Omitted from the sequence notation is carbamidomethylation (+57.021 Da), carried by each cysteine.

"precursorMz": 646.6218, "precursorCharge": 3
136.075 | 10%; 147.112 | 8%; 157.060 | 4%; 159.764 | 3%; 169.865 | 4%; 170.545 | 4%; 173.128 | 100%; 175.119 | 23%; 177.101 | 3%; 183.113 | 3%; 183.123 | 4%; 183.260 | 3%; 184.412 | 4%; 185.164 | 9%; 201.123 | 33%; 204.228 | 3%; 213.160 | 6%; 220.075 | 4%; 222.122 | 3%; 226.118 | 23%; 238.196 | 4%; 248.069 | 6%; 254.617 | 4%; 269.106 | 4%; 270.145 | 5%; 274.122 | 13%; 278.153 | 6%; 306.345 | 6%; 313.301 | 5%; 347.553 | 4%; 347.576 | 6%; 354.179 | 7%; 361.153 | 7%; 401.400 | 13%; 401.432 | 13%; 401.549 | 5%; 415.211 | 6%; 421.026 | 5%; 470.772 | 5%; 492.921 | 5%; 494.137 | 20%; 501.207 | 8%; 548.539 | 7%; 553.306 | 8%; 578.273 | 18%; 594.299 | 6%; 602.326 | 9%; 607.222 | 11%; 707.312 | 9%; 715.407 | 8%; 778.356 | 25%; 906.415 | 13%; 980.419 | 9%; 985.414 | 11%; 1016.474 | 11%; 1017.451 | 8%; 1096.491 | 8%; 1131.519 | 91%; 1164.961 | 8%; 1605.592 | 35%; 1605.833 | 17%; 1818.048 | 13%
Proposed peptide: TVLCSMDPQQAEYHMK 99%
Mods: only the fixed ones
Chemical formula: C81H128N22O27S3
Calculated monoisotopic mass: 1936.8481 Da
Intensity explained: 61%
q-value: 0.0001
Protein match: Hsp90 chaperone protein kinase-targeting subunit (G4LZY4)
Species: Schistosoma mansoni
Observed mass: 1936.844 Da
Residues whose order the peaks leave open: T1-V2, L3-D7, P8-Q9
Marked peaks:
147.112  y1
278.153  y2
415.211  y3
578.273  y4
707.312  y5
778.356  y6
906.415  y7
1131.519  y9
201.123  b2
1016.474  y8-18
1017.451  y8-17
183.113  b2-18
173.128  a2
185.164  int. VL-28
213.160  int. VL
220.075  int. CS-28
226.118  int. PQ
248.069  int. CS
269.106  int. HM
274.122  int. LC
354.179  int. PQQ
361.153  int. LCS
494.137  int. CSMD
501.207  int. AEYH
136.075  Y immonium

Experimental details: The sample comes from Schistosoma mansoni. Recorded for this sample: material: esophageal fragment of adult worm; time: adult, 45 days after mouse infection. Protease for the digest: trypsin. Acquisition was done on Q Exactive HF.